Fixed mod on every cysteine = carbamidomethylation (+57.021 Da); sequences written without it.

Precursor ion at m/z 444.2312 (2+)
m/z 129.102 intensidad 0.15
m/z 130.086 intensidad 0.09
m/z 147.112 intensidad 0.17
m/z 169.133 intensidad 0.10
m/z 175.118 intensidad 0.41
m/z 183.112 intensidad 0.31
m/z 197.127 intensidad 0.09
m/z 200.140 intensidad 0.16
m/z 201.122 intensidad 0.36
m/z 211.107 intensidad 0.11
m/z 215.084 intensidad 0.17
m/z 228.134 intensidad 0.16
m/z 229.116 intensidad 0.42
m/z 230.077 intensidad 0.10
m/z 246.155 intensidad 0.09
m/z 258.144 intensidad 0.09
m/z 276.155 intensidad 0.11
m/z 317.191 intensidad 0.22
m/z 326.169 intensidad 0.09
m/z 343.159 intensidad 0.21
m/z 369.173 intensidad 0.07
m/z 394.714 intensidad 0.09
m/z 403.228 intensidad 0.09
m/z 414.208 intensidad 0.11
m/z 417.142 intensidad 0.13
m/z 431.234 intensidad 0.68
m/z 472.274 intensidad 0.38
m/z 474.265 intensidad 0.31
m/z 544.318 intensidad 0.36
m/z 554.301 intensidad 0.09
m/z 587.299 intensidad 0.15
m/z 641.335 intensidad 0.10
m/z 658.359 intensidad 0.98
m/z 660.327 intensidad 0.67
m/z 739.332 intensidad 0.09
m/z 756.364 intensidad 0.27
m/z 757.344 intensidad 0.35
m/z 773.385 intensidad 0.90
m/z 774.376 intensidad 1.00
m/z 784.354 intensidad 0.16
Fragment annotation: y1 +R = 175.12, y3 +LD = 403.23, y4 +A = 474.27, y6 +GE = 660.33, y7 +N = 774.38, b2 +IN = 228.13, y7-18 = 756.36, y7-17 = 757.34, b2-17 = 211.11, a2 = 200.14
Proposed sequence: INGEALDR
Match confidence: confident, 99%
Modified residues: none
Residues the ladder does not order: G3-E4, L6-D7

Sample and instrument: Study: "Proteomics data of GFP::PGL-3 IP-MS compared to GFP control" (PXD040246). Species: Caenorhabditis elegans. Experimental condition: material: embryos; treatment: heat stress (26 °C); extract: GFP-Trap immunoprecipitation. Proteins were cut into peptides with trypsin. Instrument: Orbitrap Exploris 480, HCD.